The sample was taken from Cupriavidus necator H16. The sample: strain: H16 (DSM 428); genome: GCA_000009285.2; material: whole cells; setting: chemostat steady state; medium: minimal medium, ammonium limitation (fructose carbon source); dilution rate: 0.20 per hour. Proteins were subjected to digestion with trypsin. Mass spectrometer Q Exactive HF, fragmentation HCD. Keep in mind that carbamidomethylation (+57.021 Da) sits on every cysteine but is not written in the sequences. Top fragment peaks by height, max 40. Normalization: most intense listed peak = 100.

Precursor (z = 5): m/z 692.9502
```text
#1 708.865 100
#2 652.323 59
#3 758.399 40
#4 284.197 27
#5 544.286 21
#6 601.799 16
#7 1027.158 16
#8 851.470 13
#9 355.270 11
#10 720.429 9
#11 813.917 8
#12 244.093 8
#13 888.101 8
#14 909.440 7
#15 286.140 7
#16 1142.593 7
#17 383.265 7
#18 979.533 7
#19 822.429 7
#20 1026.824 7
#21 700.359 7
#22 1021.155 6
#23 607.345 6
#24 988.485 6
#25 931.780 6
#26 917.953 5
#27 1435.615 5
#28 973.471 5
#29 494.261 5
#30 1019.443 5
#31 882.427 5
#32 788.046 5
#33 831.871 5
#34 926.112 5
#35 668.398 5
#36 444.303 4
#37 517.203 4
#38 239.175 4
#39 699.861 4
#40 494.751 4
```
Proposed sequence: LGLVN(deam)GLMTTVHSYTNDQVLTDVYHEDLRR - 0.85
Mods: deamidation on N5; Formula: C150H238N42O50S; Calculated monoisotopic mass: 3459.7093 Da; Share of listed intensity explained: 79%; Measured neutral mass: 3459.715 Da; Stretches of unproven order: L1-L3, N5-L7, T9-D17, Y24-D27, L28-R30
Peak identities:
m/z 244.093: int DQ
m/z 284.197: b3
m/z 286.140: int N(deam)GL
m/z 355.270: a4
m/z 383.265: b4
m/z 444.303: y3
m/z 494.751: y7 2+
m/z 544.286: y8 2+
m/z 601.799: y9 2+
m/z 652.323: y10 2+
m/z 668.398: b7
m/z 699.861: y11-H2O 2+
m/z 700.359: y11-H2O 2+ isotope
m/z 708.865: y11 2+
m/z 758.399: y12 2+
m/z 813.917: y13-NH3 2+
m/z 822.429: y13 2+
m/z 888.101: y22 3+
m/z 909.440: b17 2+
m/z 931.780: y23 3+
m/z 973.471: b18 2+
m/z 1026.824: y26 3+
m/z 1027.158: y26 3+ isotope